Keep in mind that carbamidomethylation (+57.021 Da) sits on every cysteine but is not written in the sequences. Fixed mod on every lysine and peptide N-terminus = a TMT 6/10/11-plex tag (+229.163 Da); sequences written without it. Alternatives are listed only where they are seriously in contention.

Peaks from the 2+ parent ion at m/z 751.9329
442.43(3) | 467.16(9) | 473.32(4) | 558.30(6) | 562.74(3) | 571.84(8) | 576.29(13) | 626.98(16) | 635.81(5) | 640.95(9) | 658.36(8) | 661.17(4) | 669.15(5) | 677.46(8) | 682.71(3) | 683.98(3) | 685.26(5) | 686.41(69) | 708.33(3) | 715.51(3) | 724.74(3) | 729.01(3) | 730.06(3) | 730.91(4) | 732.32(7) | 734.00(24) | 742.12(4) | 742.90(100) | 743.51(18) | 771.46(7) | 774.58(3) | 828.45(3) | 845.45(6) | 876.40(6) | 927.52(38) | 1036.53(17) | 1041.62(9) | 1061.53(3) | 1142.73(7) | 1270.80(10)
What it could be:
#1 VLSELGVNTQTL | 0.99
Modified residues: only the fixed ones | Elemental formula: C63[13C]4H116N15[15N]O22 | Share of listed intensity explained: 47% | Bond coverage: 7 of 11 | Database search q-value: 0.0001
Peak annotations:
442.43(3) b2 | 467.16(9) unknown | 473.32(4) unknown | 558.30(6) y5-H2O | 562.74(3) unknown | 571.84(8) unknown | 576.29(13) y5 | 626.98(16) unknown | 635.81(5) unknown | 640.95(9) unknown | 658.36(8) b4 | 661.17(4) unknown | 669.15(5) unknown | 677.46(8) unknown | 682.71(3) unknown | 683.98(3) unknown | 685.26(5) unknown | 686.41(69) unknown | 708.33(3) unknown | 715.51(3) unknown | 724.74(3) unknown | 729.01(3) unknown | 730.06(3) unknown | 730.91(4) unknown | 732.32(7) y7 | 734.00(24) unknown | 742.12(4) unknown | 742.90(100) p-H2O++ | 743.51(18) unknown | 771.46(7) b5 | 774.58(3) unknown | 828.45(3) unknown | 845.45(6) y8 | 876.40(6) unknown | 927.52(38) b7 | 1036.53(17) unknown | 1041.62(9) b8 | 1061.53(3) y10 | 1142.73(7) b9 | 1270.80(10) b10

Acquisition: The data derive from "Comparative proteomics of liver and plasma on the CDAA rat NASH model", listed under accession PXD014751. The analysed material came from Rattus norvegicus. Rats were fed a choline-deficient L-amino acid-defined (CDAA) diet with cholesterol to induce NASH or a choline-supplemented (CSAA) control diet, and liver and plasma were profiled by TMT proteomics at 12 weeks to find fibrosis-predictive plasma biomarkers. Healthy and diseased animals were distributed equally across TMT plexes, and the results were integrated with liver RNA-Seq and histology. Conditions of this sample: strain: Han Wistar (RjHan:WI); time: 12 weeks on diet; diet: CDAA and CSAA animals mixed in one TMT plex. The proteins were cleaved with trypsin. Fragmentation by CID; spectra measured on Orbitrap Fusion Lumos. MS2 resolution: low (0.5 m/z tolerance).